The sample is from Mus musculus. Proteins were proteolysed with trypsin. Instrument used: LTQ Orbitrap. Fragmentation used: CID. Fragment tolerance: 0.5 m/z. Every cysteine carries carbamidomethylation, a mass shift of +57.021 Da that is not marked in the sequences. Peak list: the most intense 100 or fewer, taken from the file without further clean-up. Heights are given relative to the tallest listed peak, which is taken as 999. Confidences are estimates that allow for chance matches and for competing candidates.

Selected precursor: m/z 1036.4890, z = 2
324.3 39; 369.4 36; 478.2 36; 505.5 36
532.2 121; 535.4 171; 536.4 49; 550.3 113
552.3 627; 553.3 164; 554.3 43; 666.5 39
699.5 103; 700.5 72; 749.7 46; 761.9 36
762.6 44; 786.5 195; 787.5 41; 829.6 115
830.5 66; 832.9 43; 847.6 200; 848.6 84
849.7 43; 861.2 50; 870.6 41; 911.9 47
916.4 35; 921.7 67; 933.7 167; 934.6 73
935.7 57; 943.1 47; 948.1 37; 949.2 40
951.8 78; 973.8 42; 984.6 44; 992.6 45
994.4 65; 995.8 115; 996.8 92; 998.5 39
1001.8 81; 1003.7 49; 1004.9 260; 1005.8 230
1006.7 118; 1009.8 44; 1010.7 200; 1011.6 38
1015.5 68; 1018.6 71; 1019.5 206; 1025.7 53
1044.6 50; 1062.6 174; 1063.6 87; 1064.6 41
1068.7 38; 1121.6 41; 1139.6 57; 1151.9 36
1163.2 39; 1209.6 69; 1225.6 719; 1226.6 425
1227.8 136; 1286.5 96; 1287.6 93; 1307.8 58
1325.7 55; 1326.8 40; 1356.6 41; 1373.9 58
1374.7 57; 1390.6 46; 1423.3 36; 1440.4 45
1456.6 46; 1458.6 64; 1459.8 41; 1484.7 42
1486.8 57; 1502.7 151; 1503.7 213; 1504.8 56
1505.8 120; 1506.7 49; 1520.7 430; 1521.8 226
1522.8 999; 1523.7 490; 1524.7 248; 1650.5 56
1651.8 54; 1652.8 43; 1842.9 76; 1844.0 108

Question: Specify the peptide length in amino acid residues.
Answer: It contains 18 residues.

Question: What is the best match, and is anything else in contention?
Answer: LGYSEPTVYEFSM[Oxidation]PPKPN - 99%

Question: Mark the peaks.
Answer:
* 532.2 = b5-H2O
* 535.4 = y5-NH3
* 536.4 = y5-NH3 13C
* 550.3 = b5
* 552.3 = y5
* 553.3 = y5 13C
* 699.5 = y6
* 786.5 = y7
* 787.5 = y7 13C
* 829.6 = b8-H2O
* 830.5 = b8-H2O 13C
* 847.6 = b8
* 848.6 = b8 13C
* 933.7 = y8
* 934.6 = y8 13C
* 992.6 = b9-H2O
* 1010.7 = b9
* 1011.6 = b9 13C
* 1044.6 = y9-H2O
* 1062.6 = y9
* 1063.6 = y9 13C
* 1121.6 = b10-H2O
* 1139.6 = b10
* 1225.6 = y10
* 1226.6 = y10 13C
* 1286.5 = b11
* 1287.6 = b11 13C
* 1307.8 = y11-NH3
* 1502.7 = b13-H2O
* 1505.8 = y13-NH3
* 1506.7 = y13-NH3 13C
* 1520.7 = b13
* 1521.8 = b13 13C
* 1522.8 = y13
* 1523.7 = y13 13C
* 1651.8 = y14
* 1652.8 = y14 13C
* 1842.9 = b16

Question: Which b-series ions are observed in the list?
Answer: b5, b8, b9, b10, b11, b13 and b16.

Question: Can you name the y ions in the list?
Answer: y5, y6, y7, y8, y9, y10, y13 and y14.

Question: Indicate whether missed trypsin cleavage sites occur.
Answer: Count: 0.